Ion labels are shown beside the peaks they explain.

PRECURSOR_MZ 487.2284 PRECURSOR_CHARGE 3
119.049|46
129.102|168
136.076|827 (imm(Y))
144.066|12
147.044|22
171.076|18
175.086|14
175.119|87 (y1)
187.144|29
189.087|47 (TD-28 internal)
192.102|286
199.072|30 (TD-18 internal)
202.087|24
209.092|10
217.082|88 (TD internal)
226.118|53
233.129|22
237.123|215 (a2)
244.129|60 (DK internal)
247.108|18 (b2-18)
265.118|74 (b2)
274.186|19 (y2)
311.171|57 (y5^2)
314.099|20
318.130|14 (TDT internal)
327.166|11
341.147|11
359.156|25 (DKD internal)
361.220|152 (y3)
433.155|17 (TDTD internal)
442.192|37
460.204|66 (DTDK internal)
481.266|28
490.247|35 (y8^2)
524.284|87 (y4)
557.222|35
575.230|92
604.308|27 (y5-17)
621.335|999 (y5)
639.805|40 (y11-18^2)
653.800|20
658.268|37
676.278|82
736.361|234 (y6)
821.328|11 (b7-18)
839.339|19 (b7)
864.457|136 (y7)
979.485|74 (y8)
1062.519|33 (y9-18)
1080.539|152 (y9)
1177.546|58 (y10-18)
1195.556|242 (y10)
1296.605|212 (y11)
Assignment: YTDTDKDPYSVR [secure, 99%]
PTMs: none
Monoisotopic mass: 1458.6627 Da
Precursor error: +0.5 ppm
Explained intensity: 79%
Protein match: Acyl-CoA desaturase (SMACR_01733, A0A8S9A0Z2)
Location: 145-156

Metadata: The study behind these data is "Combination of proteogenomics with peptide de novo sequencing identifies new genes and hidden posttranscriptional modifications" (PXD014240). This sample is of Sordaria macrospora origin. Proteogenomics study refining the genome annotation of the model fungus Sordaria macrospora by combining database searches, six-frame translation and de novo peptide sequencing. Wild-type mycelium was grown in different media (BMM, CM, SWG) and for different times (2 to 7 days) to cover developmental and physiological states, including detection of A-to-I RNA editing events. The sample: strain: R19027 (wild type); genotype: wild type; genome: PRJNA391581; material: mycelium; time: 7 days; medium: BMM liquid medium; method: trypsin digestion, pH 8. Digestion protease: trypsin.